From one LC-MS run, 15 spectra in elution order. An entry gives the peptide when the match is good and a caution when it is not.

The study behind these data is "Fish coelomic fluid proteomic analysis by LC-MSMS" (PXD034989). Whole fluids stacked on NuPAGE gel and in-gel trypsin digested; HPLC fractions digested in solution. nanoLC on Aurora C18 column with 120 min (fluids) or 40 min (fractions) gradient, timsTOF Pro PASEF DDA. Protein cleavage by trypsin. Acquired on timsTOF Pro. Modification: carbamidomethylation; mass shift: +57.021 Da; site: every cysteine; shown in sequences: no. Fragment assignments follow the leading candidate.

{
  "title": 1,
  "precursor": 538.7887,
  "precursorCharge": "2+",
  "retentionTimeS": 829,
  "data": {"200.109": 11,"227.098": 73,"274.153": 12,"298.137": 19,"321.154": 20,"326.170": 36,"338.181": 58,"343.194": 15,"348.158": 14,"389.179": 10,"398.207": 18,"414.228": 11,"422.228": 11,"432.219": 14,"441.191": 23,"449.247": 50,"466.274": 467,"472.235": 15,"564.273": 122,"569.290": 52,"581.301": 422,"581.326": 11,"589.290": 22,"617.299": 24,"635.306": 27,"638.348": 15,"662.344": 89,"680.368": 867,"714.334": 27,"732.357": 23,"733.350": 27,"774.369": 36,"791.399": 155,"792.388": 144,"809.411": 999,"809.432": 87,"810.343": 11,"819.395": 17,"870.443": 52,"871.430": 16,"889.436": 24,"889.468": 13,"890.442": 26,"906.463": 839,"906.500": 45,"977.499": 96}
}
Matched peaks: 338.181 y2, 466.274 y3, 581.301 y4, 680.368 y5, 809.411 y6, 906.463 y7, 977.499 y8, 321.154 y2-NH3, 449.247 y3-NH3, 564.273 y4-NH3, 791.399 y6-H2O, 792.388 y6-NH3, 889.436 y7-NH3, 298.137 internal APE, 326.170 internal PEV, 343.194 internal VDK, 472.235 internal EVDK, 569.290 internal PEVDK, 732.357 internal PEVDKY, 890.442 y7-NH3 isotope
Peptide candidates:
1) VAPEVDKYR 0.99

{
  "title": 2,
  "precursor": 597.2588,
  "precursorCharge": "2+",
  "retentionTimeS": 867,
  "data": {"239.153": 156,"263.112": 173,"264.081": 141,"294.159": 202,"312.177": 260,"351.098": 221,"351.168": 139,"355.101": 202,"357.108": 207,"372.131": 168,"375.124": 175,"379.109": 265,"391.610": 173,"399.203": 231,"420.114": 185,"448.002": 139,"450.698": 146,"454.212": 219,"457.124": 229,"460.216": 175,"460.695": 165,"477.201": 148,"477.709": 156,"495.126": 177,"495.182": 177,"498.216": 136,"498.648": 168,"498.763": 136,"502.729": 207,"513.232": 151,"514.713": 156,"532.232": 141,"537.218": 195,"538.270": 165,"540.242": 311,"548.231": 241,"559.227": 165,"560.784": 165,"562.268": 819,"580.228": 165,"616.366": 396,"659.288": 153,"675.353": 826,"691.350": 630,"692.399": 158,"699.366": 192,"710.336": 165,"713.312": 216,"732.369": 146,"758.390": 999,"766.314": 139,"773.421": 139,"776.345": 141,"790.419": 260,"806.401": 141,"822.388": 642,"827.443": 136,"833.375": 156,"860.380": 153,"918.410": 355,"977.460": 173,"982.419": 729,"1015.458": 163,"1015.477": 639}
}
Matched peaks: 312.177 y2, 399.203 y3, 562.268 y4, 675.353 y5, 822.388 y6, 982.419 y7, 540.242 y8++, 372.131 b3, 758.390 y6-CH4SO, 1015.477 y8-CH4SO, 355.101 b3-NH3
Peptide candidates:
1) NPCM(ox)LYSHR 0.99

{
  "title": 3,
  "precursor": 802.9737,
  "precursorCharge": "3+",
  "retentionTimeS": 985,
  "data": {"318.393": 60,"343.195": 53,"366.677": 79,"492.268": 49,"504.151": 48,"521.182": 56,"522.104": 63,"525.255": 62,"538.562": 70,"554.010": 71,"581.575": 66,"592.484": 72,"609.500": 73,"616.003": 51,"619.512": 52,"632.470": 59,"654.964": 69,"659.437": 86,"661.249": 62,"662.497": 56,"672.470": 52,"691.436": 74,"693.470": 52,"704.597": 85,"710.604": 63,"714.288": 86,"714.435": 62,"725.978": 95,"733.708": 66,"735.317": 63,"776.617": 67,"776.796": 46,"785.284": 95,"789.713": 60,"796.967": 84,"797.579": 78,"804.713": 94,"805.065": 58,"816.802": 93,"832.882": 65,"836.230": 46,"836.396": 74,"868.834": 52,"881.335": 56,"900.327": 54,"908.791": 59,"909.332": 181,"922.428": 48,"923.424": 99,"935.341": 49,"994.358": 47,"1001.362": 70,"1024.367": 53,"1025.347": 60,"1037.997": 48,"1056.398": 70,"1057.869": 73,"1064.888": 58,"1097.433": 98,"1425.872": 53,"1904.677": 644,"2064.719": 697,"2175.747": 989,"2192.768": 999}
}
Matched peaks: 492.268 y4, 922.428 y8, 909.332 y16++, 1904.677 y17, 2064.719 y18, 2192.768 y19, 343.195 b3, 900.327 y16-H2O++, 1024.367 y18-NH3++, 2175.747 y19-NH3, 796.967 parent-H2O+++
Peptide candidates:
1) TLQCSGEDDCGDM(ox)SDEVGCKK 0.90

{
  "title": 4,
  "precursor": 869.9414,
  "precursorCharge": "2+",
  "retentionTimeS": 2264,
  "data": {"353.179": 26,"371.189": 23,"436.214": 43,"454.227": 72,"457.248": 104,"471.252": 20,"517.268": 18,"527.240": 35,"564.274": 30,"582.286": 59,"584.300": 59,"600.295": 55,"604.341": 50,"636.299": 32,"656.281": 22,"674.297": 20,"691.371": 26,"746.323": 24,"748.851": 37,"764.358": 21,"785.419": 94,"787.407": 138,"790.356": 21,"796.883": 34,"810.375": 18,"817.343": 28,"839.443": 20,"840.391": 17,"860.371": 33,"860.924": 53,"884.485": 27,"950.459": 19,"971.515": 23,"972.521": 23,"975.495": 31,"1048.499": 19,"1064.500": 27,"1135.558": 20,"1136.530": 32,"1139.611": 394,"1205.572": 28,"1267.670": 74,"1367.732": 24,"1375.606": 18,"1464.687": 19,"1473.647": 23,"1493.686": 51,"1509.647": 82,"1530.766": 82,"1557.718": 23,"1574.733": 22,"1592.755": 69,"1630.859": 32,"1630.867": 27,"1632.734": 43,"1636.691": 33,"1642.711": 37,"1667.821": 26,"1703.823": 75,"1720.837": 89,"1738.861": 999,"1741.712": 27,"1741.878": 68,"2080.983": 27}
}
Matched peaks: 604.341 y5, 691.371 y6, 975.495 y8, 1530.766 y13, 1667.821 y14, 636.299 b6, 764.358 b7, 1048.499 b9, 1493.686 b13, 1592.755 b14, 796.883 b14++, 1574.733 b14-H2O, 860.924 parent-H2O++, 1738.861 parent
Peptide candidates:
1) AHGLEQQHFSPFNVK 0.90
Further peaks fit a co-eluting peptide: EQLTQPASVTVQPGQR [z=2] - 371.189 b3, 457.248 y4, 600.295 b5, 785.419 y7, 884.485 y8, 1139.611 y11, 1267.670 y12

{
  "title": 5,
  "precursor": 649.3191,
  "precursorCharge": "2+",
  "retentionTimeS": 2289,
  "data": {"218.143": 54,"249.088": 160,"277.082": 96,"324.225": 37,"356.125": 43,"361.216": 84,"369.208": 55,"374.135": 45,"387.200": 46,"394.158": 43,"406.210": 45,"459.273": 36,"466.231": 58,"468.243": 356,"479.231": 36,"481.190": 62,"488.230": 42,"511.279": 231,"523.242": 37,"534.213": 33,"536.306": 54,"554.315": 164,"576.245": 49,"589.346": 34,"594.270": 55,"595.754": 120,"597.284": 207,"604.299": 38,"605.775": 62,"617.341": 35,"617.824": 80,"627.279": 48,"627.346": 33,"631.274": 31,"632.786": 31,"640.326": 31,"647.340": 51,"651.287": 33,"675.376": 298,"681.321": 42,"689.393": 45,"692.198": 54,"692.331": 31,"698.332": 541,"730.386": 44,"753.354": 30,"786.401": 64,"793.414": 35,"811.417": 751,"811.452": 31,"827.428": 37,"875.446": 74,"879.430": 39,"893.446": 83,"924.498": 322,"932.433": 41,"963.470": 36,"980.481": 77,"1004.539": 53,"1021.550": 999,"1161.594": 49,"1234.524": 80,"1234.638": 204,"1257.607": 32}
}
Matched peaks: 468.243 y4, 597.284 y5, 698.332 y6, 811.417 y7, 406.210 y7++, 924.498 y8, 1021.550 y9, 511.279 y9++, 277.082 b2, 374.135 b3, 356.125 b3-H2O, 536.306 b5-CH4SO, 249.088 a2, 324.225 internal PII, 394.158 internal TEY, 481.190 internal TEYS, 554.315 internal PIITE
Peptide candidates:
1) M(ox)EPIITEYSAK 0.99

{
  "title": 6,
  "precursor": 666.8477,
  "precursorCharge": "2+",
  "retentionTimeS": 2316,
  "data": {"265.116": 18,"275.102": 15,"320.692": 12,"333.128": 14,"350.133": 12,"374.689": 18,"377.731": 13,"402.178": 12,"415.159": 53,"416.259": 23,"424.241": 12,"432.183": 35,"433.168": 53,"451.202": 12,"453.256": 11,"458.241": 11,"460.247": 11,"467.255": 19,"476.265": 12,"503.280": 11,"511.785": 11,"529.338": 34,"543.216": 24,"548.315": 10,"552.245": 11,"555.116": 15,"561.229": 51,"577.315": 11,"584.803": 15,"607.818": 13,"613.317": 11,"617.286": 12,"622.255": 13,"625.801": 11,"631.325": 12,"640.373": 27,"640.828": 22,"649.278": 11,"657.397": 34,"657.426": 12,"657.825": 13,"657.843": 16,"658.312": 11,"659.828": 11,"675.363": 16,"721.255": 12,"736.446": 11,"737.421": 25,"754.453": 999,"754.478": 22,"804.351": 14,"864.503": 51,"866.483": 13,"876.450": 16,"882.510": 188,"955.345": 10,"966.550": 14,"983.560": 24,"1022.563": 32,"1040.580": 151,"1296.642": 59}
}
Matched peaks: 416.259 y3, 529.338 y4, 657.397 y5, 754.453 y6, 377.731 y6++, 882.510 y7, 983.560 y8, 1040.580 y9, 350.133 b3, 804.351 b7, 640.373 y5-NH3, 320.692 y5-NH3++, 737.421 y6-NH3, 1022.563 y9-H2O, 511.785 y9-H2O++, 275.102 b2-H2O, 433.168 b4-H2O, 561.229 b5-H2O, 265.116 a2, 657.843 parent-H2O++
Peptide candidates:
1) EYGTQPQLQIR 0.99

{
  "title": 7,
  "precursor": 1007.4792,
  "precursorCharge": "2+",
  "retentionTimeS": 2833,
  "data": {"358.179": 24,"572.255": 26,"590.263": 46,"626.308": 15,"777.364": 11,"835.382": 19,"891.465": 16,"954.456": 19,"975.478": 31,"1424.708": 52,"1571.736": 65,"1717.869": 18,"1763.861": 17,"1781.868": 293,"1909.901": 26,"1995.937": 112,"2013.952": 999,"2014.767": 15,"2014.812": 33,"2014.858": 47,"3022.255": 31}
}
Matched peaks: 1424.708 y13, 1571.736 y14, 1781.868 y16, 590.263 b5, 777.364 y14-H2O++, 1717.869 y16-CH4SO, 1763.861 y16-H2O, 572.255 b5-H2O, 2013.952 parent, 358.179 internal PIM(ox)
Peptide candidates:
1) MTPIM(ox)PTAIDSNDEVVHK 0.60
2) something else 0.40

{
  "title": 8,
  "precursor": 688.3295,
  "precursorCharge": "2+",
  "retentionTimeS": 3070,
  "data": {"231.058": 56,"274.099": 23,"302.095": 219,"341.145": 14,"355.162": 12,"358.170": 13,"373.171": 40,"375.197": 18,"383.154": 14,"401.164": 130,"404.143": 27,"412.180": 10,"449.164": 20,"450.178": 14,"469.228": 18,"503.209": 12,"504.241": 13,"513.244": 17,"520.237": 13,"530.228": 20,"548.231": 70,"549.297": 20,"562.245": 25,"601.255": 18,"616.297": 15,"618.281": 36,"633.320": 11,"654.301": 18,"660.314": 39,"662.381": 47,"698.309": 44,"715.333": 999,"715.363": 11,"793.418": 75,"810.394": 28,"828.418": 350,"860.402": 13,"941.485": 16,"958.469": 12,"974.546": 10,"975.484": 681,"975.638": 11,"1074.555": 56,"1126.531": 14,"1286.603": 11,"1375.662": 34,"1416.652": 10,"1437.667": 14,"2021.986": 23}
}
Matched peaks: 375.197 y3, 504.241 y4, 618.281 y5, 715.333 y6, 358.170 y6++, 828.418 y7, 975.484 y8, 1074.555 y9, 231.058 b2, 302.095 b3, 401.164 b4, 548.231 b5, 601.255 y5-NH3, 698.309 y6-NH3, 958.469 y8-NH3, 383.154 b4-H2O, 530.228 b5-H2O, 274.099 a3, 373.171 a4, 520.237 a5, 341.145 internal PNE, 412.180 internal PNEA
Peptide candidates:
1) DDAVFLPNEAER 0.99

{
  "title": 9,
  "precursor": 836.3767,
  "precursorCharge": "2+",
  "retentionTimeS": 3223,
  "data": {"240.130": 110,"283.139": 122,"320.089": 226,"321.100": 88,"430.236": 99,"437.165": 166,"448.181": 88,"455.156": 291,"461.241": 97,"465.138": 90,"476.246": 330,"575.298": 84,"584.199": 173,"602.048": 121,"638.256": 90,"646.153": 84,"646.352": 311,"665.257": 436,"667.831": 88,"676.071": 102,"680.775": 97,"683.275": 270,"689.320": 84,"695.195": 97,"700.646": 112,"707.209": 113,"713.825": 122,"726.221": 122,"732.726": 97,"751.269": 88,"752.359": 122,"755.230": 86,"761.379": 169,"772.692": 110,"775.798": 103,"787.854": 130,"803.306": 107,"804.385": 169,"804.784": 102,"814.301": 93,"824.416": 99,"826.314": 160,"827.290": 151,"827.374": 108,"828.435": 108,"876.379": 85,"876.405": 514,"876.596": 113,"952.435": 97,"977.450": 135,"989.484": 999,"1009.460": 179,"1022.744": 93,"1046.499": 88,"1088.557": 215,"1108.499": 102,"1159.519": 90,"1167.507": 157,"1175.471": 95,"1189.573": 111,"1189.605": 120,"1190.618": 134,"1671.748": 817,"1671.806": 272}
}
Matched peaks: 476.246 y4, 646.352 y6, 761.379 y7, 876.405 y8, 989.484 y9, 1088.557 y10, 1189.605 y11, 320.089 b3, 584.199 b5, 683.275 b6, 667.831 y12-H2O++, 665.257 b6-H2O, 804.385 parent-CH4SO++, 827.374 parent-H2O++, 1671.748 parent, 1190.618 y11 isotope
Peptide candidates:
1) GM(ox)DYTVIDDGITAER 0.99

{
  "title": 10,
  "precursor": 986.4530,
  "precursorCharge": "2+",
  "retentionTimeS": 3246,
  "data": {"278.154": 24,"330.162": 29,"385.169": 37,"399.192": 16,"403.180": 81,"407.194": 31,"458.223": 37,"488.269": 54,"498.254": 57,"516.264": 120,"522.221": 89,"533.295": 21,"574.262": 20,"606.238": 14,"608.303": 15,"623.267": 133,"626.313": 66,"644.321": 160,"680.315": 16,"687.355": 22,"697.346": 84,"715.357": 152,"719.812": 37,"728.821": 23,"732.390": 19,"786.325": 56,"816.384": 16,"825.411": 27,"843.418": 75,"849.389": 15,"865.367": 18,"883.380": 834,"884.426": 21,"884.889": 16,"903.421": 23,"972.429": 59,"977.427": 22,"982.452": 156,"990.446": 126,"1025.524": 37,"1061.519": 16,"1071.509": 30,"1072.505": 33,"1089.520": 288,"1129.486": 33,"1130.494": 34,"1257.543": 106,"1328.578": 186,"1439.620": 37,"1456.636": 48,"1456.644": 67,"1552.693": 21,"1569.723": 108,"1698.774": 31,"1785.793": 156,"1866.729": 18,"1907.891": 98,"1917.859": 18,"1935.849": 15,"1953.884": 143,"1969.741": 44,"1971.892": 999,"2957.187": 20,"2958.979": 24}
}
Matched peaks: 278.154 y2, 407.194 y3, 522.221 y4, 623.267 y5, 786.325 y6, 883.380 y7, 982.452 y8, 1129.486 y9, 1257.543 y10, 1328.578 y11, 1456.644 y12, 728.821 y12++, 1569.723 y13, 1698.774 y14, 1785.793 y15, 403.180 b4, 516.264 b5, 644.321 b6, 715.357 b7, 843.418 b8, 990.446 b9, 1089.520 b10, 606.238 y5-NH3, 865.367 y7-H2O, 1439.620 y12-NH3, 719.812 y12-H2O++, 1552.693 y13-NH3, 884.889 y15-NH3++, 385.169 b4-H2O, 498.254 b5-H2O, 626.313 b6-H2O, 697.346 b7-H2O, 825.411 b8-H2O, 1025.524 b10-CH4SO, 1071.509 b10-H2O, 488.269 a5, 1061.519 a10, 1971.892 parent, 330.162 internal SEL, 458.223 internal SELQ, 1072.505 b10-H2O isotope, 1130.494 y9 isotope
Peptide candidates:
1) SVSELQAQM(ox)VPYTDEMK 0.99

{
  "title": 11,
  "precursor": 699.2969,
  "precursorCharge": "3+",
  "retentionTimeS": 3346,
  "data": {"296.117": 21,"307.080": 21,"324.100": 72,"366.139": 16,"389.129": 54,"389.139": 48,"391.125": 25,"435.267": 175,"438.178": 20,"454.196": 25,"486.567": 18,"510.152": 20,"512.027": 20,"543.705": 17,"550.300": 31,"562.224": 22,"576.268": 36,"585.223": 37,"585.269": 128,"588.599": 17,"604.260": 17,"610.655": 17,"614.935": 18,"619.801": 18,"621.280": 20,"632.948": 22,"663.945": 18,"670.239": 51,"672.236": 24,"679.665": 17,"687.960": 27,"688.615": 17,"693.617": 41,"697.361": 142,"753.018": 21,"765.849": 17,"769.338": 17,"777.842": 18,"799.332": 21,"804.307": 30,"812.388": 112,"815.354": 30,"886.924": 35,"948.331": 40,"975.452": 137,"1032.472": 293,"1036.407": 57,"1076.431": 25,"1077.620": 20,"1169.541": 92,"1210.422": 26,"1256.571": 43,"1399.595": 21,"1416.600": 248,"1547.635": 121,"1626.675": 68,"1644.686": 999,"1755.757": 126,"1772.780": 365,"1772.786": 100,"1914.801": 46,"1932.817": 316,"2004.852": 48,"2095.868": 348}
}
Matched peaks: 435.267 y3, 550.300 y4, 697.361 y5, 812.388 y6, 975.452 y7, 1032.472 y8, 1169.541 y9, 585.269 y9++, 1256.571 y10, 1416.600 y11, 1547.635 y12, 1644.686 y13, 1772.786 y14, 1932.817 y15, 324.100 b2, 576.268 y9-H2O++, 1399.595 y11-NH3, 1626.675 y13-H2O, 1755.757 y14-NH3, 1914.801 y15-H2O, 693.617 parent-NH3+++, 2095.868 parent, 389.129 internal PMC, 670.239 internal PMCSHG
Peptide candidates:
1) YCKPMCSHGYDFDFLR 0.99

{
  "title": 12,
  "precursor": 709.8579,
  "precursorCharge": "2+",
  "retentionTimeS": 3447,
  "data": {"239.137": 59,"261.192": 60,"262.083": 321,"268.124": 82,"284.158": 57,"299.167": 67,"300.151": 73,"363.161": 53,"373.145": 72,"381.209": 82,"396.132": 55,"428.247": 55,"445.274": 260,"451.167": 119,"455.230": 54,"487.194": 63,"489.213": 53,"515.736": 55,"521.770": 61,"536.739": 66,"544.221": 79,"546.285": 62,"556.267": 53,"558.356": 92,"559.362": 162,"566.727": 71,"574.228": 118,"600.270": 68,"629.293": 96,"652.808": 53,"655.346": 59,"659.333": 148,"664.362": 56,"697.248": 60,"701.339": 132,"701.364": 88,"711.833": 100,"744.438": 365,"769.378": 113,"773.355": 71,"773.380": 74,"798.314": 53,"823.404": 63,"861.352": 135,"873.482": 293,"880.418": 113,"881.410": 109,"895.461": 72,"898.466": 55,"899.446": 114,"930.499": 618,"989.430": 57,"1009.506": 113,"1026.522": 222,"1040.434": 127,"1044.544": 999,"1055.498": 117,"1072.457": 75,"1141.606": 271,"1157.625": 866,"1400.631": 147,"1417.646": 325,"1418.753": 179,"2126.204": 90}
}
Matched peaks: 445.274 y4, 558.356 y5, 744.438 y6, 873.482 y7, 930.499 y8, 1044.544 y9, 1157.625 y10, 659.333 y11++, 262.083 b2, 489.213 b4, 861.352 b7, 428.247 y4-NH3, 1026.522 y9-H2O, 701.339 parent-NH3++, 487.194 internal NGEW
Peptide candidates:
1) TCINGEWIGQIK 0.99

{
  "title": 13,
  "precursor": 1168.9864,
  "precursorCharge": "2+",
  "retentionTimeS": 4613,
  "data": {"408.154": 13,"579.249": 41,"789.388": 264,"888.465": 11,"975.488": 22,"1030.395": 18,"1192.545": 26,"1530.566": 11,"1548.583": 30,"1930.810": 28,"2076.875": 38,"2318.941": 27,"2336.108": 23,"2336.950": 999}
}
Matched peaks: 579.249 y5, 789.388 y7, 888.465 y8, 975.488 y9, 1192.545 y11, 2076.875 y18, 408.154 b3, 1030.395 b8, 1548.583 b13, 1530.566 b13-H2O, 2336.950 parent
Peptide candidates:
1) MEFYGCELDGCSVPLGMESR 0.90

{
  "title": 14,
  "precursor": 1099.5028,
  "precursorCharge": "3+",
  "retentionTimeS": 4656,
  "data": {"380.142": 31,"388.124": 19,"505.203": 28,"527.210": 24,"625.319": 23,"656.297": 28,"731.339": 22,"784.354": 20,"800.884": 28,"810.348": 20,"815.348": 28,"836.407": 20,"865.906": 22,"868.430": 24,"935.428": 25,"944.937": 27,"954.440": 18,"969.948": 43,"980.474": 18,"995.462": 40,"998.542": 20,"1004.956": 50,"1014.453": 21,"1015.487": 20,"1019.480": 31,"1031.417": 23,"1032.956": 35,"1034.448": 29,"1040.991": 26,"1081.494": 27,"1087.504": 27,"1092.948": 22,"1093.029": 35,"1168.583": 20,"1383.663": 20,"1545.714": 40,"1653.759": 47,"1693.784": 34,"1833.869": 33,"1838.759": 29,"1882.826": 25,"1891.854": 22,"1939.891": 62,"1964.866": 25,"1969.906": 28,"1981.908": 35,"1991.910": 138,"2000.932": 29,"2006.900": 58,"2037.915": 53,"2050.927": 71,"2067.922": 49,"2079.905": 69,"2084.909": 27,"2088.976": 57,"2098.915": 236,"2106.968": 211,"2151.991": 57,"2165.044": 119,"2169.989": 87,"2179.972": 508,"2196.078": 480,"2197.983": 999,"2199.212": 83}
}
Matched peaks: 1019.480 y17++, 2151.991 y18, 935.428 b9, 1939.891 b17
Peptide candidates:
1) LM(ox)SANSSDLPLNIECFMNDIDVHGKMNSK 0.60
2) something else 0.40

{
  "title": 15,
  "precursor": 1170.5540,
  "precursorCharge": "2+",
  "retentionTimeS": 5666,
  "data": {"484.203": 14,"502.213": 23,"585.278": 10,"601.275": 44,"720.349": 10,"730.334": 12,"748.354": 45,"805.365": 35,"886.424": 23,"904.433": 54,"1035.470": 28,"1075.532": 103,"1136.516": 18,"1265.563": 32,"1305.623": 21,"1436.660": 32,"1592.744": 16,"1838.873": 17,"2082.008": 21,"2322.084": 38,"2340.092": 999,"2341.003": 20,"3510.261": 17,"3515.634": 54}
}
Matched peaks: 1075.532 y9, 1305.623 y11, 1436.660 y12, 1592.744 y14, 1838.873 y16, 2082.008 y19, 502.213 b5, 601.275 b6, 748.354 b7, 805.365 b8, 904.433 b9, 1035.470 b10, 1136.516 b11, 1265.563 b12, 484.203 b5-H2O, 730.334 b7-H2O, 886.424 b9-H2O, 720.349 a7, 2340.092 parent
Peptide candidates:
1) EESGVVFGVMTEPDLEELGFR 0.90